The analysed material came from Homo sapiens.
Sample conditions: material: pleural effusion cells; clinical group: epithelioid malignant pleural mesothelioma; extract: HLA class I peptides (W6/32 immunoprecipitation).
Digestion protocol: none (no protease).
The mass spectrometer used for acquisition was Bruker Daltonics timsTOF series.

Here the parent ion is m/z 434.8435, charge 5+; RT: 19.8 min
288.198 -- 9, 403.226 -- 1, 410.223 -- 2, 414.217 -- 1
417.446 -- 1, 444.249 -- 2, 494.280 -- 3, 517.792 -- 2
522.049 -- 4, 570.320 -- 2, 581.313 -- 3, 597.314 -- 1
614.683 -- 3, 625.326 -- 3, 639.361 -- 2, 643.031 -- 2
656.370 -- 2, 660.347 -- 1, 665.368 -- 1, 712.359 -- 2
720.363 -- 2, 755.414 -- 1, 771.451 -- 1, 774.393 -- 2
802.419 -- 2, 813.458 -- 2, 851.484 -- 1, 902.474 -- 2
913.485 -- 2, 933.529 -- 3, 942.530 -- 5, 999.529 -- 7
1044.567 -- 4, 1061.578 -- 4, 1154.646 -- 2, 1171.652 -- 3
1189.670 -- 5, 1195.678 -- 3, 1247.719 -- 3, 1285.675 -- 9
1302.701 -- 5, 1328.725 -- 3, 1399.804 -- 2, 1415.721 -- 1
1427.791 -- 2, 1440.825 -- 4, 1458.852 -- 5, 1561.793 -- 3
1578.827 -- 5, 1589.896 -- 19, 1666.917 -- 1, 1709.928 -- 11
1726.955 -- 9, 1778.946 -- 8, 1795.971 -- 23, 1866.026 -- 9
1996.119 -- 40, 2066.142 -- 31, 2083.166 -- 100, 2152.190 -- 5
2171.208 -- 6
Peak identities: y2 (288.198), y3 (403.226), y6^2+ (410.223), b4 (444.249), SIRH internal (494.280), b5 (581.313), y5-NH3 (639.361), y5 (656.370), b6 (712.359), y6-NH3 (802.419), y8 (1061.578), y9-H2O (1171.652), y9 (1189.670), y10-NH3 (1328.725), y11-H2O (1440.825), y11 (1458.852), y12 (1589.896), y13-NH3 (1709.928), y13 (1726.955), y16-NH3 (2066.142), y16 (2083.166)
Proposed peptide: SSIRHMIRKNKYRPDLR (99%)
Modified residues: none
Formula: C93H160N34O24S
Precursor error: -11.7 ppm
Protein's organism: Homo sapiens
Stretches of unproven order: S2-R4, I7-R8, N10-K11, R13-P14, L16-R17